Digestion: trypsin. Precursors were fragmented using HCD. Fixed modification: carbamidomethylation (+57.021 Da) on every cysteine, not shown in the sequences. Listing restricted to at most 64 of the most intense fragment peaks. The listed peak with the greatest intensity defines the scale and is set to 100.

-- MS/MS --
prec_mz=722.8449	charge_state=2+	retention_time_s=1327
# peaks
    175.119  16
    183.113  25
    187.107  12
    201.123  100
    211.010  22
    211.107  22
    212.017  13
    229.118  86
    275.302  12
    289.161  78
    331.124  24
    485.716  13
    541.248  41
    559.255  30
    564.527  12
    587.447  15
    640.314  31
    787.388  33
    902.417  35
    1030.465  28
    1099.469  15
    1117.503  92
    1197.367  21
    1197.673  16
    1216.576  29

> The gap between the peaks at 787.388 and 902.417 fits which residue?
gap=115.029; residue=aspartate (D); residue mass=115.027

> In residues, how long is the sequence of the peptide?
The peptide has 12 residues.

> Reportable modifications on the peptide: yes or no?
No modifications to list.

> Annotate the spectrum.
201.123: a2 | 1117.503: y9 | 229.118: b2 | 289.161: y2 | 541.248: y4 | 902.417: y7 | 787.388: y6 | 640.314: y5 | 559.255: y9²⁺ | 1216.576: y10 | 1030.465: y8 | 331.124: internal-SQD | 211.107: b2-H2O | 175.119: y1 | 187.107: internal-VS

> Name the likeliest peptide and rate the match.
{"EVVSQDFVHDNR": "99%"}

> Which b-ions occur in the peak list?
b2.

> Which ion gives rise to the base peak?
The m/z 201.123 peak is a2, meaning the first 2 residues (EV), charge 1+, minus CO.

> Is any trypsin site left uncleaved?
No.